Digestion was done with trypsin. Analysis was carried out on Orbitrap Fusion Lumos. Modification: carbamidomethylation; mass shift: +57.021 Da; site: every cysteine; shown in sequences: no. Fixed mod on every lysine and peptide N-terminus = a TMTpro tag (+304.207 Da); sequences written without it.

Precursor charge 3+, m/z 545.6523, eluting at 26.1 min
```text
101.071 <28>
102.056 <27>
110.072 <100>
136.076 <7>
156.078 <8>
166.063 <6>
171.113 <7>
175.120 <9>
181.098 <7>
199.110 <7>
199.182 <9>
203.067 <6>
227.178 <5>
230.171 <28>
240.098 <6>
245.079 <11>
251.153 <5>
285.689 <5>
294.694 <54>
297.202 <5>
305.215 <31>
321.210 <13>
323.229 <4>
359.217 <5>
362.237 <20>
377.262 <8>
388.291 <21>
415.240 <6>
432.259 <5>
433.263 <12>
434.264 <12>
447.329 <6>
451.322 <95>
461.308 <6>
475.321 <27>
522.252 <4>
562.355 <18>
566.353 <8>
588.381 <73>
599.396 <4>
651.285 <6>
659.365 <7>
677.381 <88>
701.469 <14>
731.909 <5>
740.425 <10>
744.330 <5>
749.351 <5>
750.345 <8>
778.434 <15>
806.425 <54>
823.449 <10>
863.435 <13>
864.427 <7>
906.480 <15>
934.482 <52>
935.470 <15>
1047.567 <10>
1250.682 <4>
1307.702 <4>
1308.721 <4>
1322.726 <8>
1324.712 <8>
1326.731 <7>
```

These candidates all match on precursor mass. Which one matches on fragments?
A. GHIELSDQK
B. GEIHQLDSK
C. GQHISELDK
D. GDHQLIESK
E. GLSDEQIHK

E fits best. How many b and y ions does each candidate match? 2 for A, 2 for B, 4 for C, 2 for D and 11 for E.

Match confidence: very strong, 99%
Explained peaks:
451.322 → y1
588.381 → y2
294.694 → y2^2
701.469 → y3
362.237 → b1
475.321 → b2
562.355 → b3
677.381 → b4
806.425 → b5
934.482 → b6
1047.567 → b7
659.365 → b4-H2O
447.329 → a2
778.434 → a5
203.067 → SD internal
245.079 → DE internal
251.153 → IH internal
101.071 → imm Q
102.056 → imm E
110.072 → imm H
305.215 → whole tag